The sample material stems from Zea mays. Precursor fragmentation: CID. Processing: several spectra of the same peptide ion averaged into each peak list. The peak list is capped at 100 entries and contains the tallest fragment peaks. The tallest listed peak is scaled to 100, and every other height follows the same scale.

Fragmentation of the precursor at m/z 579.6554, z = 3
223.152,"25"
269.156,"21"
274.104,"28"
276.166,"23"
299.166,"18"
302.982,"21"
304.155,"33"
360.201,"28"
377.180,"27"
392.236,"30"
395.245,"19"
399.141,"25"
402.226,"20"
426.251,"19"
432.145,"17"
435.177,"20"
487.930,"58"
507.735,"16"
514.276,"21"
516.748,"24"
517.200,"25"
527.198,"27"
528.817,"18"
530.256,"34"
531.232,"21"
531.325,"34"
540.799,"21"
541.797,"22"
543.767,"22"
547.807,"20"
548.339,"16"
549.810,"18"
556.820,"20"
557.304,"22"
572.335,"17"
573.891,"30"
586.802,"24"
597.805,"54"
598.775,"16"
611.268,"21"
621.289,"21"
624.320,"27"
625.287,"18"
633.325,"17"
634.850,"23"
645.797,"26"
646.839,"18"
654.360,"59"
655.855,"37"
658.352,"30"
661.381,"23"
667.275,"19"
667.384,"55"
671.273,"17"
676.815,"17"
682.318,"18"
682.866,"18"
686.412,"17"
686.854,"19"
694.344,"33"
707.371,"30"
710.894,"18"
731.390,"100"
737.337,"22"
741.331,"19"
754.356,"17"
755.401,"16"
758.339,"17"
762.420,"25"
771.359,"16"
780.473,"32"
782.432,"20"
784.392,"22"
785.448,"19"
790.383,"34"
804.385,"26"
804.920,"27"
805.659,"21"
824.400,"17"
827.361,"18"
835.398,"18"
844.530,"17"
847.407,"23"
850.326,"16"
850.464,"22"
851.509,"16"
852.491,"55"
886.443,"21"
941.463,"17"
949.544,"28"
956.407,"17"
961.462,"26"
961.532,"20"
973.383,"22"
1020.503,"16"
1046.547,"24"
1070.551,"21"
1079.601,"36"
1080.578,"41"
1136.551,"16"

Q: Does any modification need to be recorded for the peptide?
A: No, nothing to report.

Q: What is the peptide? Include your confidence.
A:
  KFPGIDPMALHLLER | very high, 99%

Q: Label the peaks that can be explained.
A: [(304.155, "y_2"), (667.384, "y_5"), (780.473, "y_6"), (851.509, "y_7"), (426.251, "y_7++"), (1079.601, "y_9"), (597.805, "y_10++"), (654.360, "y_11++"), (682.866, "y_12++"), (731.390, "y_13++"), (487.930, "y_13+++"), (804.920, "y_14++"), (276.166, "b_2"), (658.352, "b_6"), (755.401, "b_7"), (886.443, "b_8"), (1070.551, "b_10")]